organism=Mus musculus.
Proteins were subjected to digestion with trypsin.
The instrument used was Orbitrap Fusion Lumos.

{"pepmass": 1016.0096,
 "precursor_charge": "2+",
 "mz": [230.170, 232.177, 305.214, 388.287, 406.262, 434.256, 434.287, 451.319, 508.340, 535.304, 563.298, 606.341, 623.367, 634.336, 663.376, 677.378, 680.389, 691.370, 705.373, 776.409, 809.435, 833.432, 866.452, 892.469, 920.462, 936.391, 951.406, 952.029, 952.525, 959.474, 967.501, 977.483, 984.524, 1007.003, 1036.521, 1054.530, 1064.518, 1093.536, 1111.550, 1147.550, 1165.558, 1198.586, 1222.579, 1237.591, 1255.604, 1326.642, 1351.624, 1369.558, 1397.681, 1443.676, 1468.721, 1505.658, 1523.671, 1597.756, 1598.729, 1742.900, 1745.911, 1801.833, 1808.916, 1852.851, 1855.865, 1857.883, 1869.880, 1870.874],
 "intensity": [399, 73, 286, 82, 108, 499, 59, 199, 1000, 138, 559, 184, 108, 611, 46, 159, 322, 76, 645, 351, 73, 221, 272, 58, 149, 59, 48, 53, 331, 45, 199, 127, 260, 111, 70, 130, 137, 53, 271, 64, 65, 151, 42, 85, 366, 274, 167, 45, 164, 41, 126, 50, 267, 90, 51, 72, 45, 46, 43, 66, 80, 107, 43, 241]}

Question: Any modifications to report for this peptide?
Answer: Yes, list a TMTpro tag on the N-terminus and a TMTpro tag on K16.

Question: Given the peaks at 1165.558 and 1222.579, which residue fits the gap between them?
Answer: The gap equals 57.021 and corresponds to glycine (G), which has a residue mass of 57.021.

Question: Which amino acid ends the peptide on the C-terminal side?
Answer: Lysine (K)

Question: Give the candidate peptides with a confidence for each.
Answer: (tmtpro)-EEAAAGSGSTGEGDGK(tmtpro)
Assignment confidence: 0.99

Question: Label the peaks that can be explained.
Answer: {"whole tag": 305.214, "a1": 406.262, "b1": 434.256, "y1": 451.319, "y2": 508.340, "a2": 535.304, "b2": 563.298, "a3": 606.341, "y3": 623.367, "b3": 634.336, "a4": 677.378, "y4": 680.389, "b4": 705.373, "b5": 776.409, "y5": 809.435, "b6": 833.432, "y6": 866.452, "a7": 892.469, "b7": 920.462, "b8-H2O": 959.474, "y7": 967.501, "b8": 977.483, "precursor-H2O^2": 1007.003, "y8-H2O": 1036.521, "y8": 1054.530, "b9": 1064.518, "y9-H2O": 1093.536, "y9": 1111.550, "b10-H2O": 1147.550, "b10": 1165.558, "y10": 1198.586, "b11": 1222.579, "y11-H2O": 1237.591, "y11": 1255.604, "y12": 1326.642, "b12": 1351.624, "y13": 1397.681, "y14": 1468.721, "b14-H2O": 1505.658, "b14": 1523.671, "y15": 1597.756}

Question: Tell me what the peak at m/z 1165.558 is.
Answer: mz=1165.558; ion=b10; description=the first 10 residues (EEAAAGSGST), charge 1+

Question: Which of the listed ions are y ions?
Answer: y1, y2, y3, y4, y5, y6, y7, y8, y9, y10, y11, y12, y13, y14 and y15.

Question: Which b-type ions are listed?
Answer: b1, b2, b3, b4, b5, b6, b7, b8, b9, b10, b11, b12 and b14.